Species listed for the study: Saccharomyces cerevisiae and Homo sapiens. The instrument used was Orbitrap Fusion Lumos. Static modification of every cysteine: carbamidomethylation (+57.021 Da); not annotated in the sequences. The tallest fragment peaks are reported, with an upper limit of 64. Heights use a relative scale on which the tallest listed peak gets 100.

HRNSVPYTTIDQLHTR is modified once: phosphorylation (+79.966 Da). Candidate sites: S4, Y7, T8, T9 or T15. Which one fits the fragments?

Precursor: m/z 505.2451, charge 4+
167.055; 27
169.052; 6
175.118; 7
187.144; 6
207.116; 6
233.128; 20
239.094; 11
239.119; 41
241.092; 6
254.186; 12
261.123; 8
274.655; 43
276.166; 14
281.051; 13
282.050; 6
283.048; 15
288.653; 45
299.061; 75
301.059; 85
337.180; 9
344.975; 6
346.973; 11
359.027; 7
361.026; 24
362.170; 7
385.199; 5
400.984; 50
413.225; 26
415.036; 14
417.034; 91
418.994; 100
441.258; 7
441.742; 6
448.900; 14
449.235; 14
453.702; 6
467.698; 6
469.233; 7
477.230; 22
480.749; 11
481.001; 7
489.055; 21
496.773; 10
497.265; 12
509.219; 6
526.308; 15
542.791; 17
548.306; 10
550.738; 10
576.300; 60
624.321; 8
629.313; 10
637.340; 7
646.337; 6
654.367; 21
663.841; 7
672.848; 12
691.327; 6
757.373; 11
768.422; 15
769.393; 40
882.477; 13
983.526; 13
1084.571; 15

y_11³⁺ at 448.900, y_10²⁺ at 624.321 and y_11²⁺ at 672.848: consistent with S4, not with Y7. What is seen for y_11³⁺ at 448.900, y_9²⁺ at 542.791 and y_9 at 1084.571 fits S4 and does not fit T8. Checked against y_11³⁺ at 448.900, y_9²⁺ at 542.791 and y_9 at 1084.571: S4 fits, no fit for T9. The site turns out to be S4: HRNS[+79.9663]VPYTTIDQLHTR.

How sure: very high, 99%
Ions assigned:
  175.12 y_1
  207.12 y_3²⁺
  239.12 b_4-H3PO4²⁺
  276.17 y_2
  288.65 b_5-H3PO4²⁺
  337.18 b_6-H3PO4²⁺
  362.17 int PYT
  385.20 y_6²⁺
  413.23 y_3
  441.74 y_7²⁺
  448.90 y_11³⁺
  449.24 y_11³⁺ iso1
  467.70 b_7²⁺
  469.23 b_8-H3PO4²⁺
  477.23 b_4-H3PO4
  480.75 precursor-H3PO4⁴⁺
  481.00 precursor-H3PO4⁴⁺ iso1
  509.22 b_8-H2O²⁺
  526.31 y_4
  542.79 y_9²⁺
  576.30 b_5-H3PO4
  624.32 y_10²⁺
  637.34 y_5-NH3
  654.37 y_5
  663.84 y_11-H2O²⁺
  672.85 y_11²⁺
  691.33 int PYTTID
  769.39 y_6
  882.48 y_7
  983.53 y_8
  1084.57 y_9